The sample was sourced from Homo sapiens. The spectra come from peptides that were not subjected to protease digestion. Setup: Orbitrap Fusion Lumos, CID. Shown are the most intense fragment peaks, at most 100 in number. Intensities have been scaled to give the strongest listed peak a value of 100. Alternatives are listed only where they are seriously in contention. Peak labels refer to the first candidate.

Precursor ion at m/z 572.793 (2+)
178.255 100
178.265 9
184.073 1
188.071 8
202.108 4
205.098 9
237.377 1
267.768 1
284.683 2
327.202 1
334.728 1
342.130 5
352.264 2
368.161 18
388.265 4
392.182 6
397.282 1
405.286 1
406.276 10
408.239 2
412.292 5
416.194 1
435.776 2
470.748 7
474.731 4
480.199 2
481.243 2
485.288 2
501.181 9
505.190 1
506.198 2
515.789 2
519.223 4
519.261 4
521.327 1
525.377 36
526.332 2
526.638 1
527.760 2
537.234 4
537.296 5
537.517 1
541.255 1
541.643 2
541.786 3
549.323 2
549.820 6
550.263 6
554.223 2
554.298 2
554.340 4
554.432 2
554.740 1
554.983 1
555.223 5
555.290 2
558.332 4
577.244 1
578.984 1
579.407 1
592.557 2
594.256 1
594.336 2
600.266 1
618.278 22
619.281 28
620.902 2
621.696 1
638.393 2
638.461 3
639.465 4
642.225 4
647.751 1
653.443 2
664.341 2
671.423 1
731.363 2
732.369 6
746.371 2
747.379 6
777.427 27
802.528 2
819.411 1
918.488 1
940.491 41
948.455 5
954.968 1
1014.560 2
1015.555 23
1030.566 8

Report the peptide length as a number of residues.
It contains 9 residues.

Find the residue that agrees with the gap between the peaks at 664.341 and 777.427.
It works out to 113.086, which fits leucine or isoleucine (L/I) (residue mass 113.084).

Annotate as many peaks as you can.
y1 at 205.098, y2 at 368.161, b8 2+ at 470.748, y3 at 481.243, y4 at 594.336, b6 at 664.341, b7 at 777.427, b8 at 940.491

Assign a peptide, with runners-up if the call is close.
1. HADINLLYW [strong, 95%]

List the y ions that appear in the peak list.
y1, y2, y3 and y4.